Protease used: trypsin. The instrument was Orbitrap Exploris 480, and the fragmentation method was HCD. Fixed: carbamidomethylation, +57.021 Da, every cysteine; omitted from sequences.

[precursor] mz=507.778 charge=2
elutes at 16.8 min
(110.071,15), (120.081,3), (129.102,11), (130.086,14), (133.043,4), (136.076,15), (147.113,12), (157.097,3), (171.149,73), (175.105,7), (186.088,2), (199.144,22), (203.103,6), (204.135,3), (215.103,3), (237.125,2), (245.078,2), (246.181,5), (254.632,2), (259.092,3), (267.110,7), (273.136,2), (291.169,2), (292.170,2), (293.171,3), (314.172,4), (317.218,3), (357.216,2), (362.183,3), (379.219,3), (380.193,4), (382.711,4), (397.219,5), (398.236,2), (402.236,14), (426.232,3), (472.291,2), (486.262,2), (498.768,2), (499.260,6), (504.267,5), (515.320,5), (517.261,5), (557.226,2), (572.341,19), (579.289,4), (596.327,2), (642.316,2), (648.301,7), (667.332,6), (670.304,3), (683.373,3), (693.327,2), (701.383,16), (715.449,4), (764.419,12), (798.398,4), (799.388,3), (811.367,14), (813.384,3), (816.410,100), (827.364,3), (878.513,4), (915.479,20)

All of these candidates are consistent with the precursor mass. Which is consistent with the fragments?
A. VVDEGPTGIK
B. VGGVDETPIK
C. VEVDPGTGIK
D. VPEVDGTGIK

A fits best. The matched b and y ions number 9 for A, 3 for B, 4 for C and 3 for D.

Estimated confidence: very high, 99%
Explained peaks: 129.102 y1-18 | 130.086 y1-17 | 147.113 y1 | 171.149 a2 | 199.144 b2 | 215.103 int(VD) | 245.078 int(DE) | 314.172 b3 | 317.218 y3 | 498.768 prec-18(2+) | 499.260 prec-17(2+) | 515.320 y5 | 572.341 y6 | 683.373 y7-18 | 701.383 y7 | 798.398 y8-18 | 799.388 y8-17 | 816.410 y8 | 915.479 y9